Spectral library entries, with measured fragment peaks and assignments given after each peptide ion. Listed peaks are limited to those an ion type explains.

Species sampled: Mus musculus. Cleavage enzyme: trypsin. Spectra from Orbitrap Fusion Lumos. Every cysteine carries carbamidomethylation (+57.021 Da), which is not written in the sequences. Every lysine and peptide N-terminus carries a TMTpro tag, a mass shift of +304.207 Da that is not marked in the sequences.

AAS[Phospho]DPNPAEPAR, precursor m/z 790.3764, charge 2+
169.097 2 internal-PA
175.119 5 y1
212.103 2 internal-PN
298.139 3 internal-PAE
305.214 3 cleaved tag
325.196 1 y3-H2O
326.182 6 y3-NH3
343.208 16 y3
348.256 4 a1
376.251 7 b1
447.288 3 b2
472.251 2 y4
509.235 3 internal-PNPAE
516.310 4 b3-H3PO4
623.314 2 y6-NH3
631.336 22 b4-H3PO4
640.341 7 y6
729.312 1 b4
737.356 2 y7-NH3
741.386 28 p-H3PO4 2+
833.425 4 y8-H2O
834.409 2 y8-NH3
842.431 5 b6-H3PO4
851.436 100 y8
940.409 1 b6
966.462 3 y9
1035.485 1 y10-H3PO4
1106.520 2 y11-H3PO4
1139.563 2 b9-H3PO4
ID confidence: high, 99%

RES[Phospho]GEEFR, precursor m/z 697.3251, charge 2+
112.087 1 imm. R-NH3
120.080 1 imm. F
158.092 1 y1-NH3
175.119 7 y1
305.160 1 y2-NH3
305.214 1 cleaved tag
322.187 15 y2
433.219 1 y3-H2O
451.229 3 y3
461.315 3 b1
562.362 1 a2
590.357 1 b2
637.293 3 y5
648.336 100 p-H3PO4 2+
659.378 3 b3-H3PO4
706.314 4 y6-H3PO4
835.356 4 y7-H3PO4
845.441 3 b5-H3PO4
974.483 7 b6-H3PO4
ID confidence: high, 99%

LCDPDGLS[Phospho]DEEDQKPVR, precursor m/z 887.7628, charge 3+
158.092 5 y1-NH3
169.133 4 internal-PV-CO
175.118 20 y1
197.128 5 internal-PV
213.086 8 internal-DP
270.107 4 internal-PDG
305.214 27 cleaved tag
354.213 5 y3-NH3
371.239 20 y3
390.303 10 a1
418.298 27 b1
578.328 8 b2
693.355 100 b3
905.433 32 b5
931.599 54 y5
962.455 7 b6
1046.625 8 y6
1075.543 6 b7
1304.710 34 y8
1488.762 5 y10-H3PO4
1658.866 75 y12-H3PO4
1870.942 79 y14-H3PO4
2193.063 6 b14-H3PO4
ID confidence: high, 99%